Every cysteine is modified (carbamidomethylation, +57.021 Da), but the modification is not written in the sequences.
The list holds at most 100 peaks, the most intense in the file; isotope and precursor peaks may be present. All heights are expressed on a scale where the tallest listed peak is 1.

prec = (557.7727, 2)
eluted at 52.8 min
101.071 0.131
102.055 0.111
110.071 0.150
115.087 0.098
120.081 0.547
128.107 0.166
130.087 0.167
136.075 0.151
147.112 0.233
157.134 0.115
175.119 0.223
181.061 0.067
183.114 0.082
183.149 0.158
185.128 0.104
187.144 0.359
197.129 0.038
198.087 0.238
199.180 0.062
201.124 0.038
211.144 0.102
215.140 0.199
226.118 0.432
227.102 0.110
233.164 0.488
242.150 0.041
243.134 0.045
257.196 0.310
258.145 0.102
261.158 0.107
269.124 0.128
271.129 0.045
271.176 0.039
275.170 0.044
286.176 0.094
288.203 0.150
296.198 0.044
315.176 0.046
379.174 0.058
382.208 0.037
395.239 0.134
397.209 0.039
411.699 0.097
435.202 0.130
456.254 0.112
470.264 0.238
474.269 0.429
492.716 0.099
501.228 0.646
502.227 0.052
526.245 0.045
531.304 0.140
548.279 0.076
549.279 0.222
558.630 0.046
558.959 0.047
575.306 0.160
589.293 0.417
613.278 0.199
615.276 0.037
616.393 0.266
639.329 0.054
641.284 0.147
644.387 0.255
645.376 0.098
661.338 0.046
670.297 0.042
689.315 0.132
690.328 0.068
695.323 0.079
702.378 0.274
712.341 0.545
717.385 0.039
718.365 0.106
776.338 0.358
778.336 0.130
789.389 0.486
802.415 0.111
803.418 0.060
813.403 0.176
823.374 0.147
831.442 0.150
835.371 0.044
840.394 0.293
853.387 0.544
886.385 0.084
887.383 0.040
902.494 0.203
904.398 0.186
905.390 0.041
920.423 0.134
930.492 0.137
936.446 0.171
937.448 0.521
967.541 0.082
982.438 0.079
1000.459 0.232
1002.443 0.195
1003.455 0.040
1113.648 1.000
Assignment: LPQYSFGM(ox)R
Conf.: very strong
Also possible: none
Chemical formula: C50H75N13O14S; Theoretical neutral mass: 1113.5277 Da; Precursor mass error: +2.8 ppm; Cleavages seen: 7 of 8; From protein: AT18965p (bs30h03.y1, Q9VCJ6); Residues: 31-39; Order not shown by the fragments: G7-M8
Fragment ions:
y1 175.119
y3 379.174
y4 526.245
y5 613.278
y6 776.338
y7 904.398
y8(2+) 501.228
b2 211.144
b5 589.293
y3-64 315.176
y5-64 549.279
y6-64 712.341
y7-64 840.394
y7-18 886.385
y8-64 937.448
y8-17(2+) 492.716
a2 183.149
imm. Q 101.071
imm. F 120.081
imm. Y 136.075
y7-18 isotope 887.383

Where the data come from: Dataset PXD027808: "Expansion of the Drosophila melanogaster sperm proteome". The sample material stems from Drosophila melanogaster. The sample: strain: w1118; material: sperm from seminal vesicles; time: 7 days old; medium: cornmeal medium. The proteins underwent trypsin digestion. Which instrument? Q Exactive.